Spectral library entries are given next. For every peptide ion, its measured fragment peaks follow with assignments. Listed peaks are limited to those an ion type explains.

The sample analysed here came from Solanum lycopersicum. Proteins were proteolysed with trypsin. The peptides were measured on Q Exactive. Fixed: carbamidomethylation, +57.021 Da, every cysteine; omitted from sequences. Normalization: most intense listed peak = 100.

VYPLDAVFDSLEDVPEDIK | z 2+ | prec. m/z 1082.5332
120.081 | 36.1 <immonium F>
129.102 | 16.5 <y1-H2O>
136.076 | 32.9 <immonium Y>
147.113 | 18.6 <y1>
183.149 | 30.9 <int PL-CO>
197.129 | 7.5 <int VP>
211.144 | 17.5 <int PL>
235.145 | 9.4 <a2>
260.197 | 10.0 <y2>
263.138 | 33.8 <b2>
326.171 | 57.2 <int PLD>
342.131 | 17.5 <int PED>
397.207 | 41.8 <int PLDA>
496.278 | 21.4 <int PLDAV>
601.318 | 100.0 <y5>
700.387 | 25.8 <y6>
815.413 | 8.6 <y7>
951.477 | 8.4 <y17++>
1144.579 | 8.7 <y10>
1259.608 | 18.8 <y11>
1406.668 | 32.7 <y12>
1505.740 | 8.6 <y13>
Match confidence: confident

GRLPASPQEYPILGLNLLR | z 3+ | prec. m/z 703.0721
136.076 | 61.4 <immonium Y>
175.119 | 8.5 <y1>
183.149 | 23.0 <int LP-CO>
211.144 | 16.8 <int LP>
226.119 | 17.5 <int PQ>
355.161 | 8.3 <int PQE>
404.228 | 6.6 <b8++>
504.831 | 15.4 <y9++>
515.329 | 4.4 <y4>
550.282 | 4.4 <b10++>
564.323 | 8.7 <b6-H2O>
582.338 | 28.2 <b6>
628.410 | 4.6 <y5>
685.439 | 50.6 <y6>
798.516 | 42.3 <y7>
807.443 | 15.8 <b8>
911.595 | 12.9 <y8>
936.487 | 53.9 <b9>
1008.654 | 100.0 <y9>
1099.555 | 23.0 <b10>
1171.712 | 7.9 <y10>
Match confidence: confident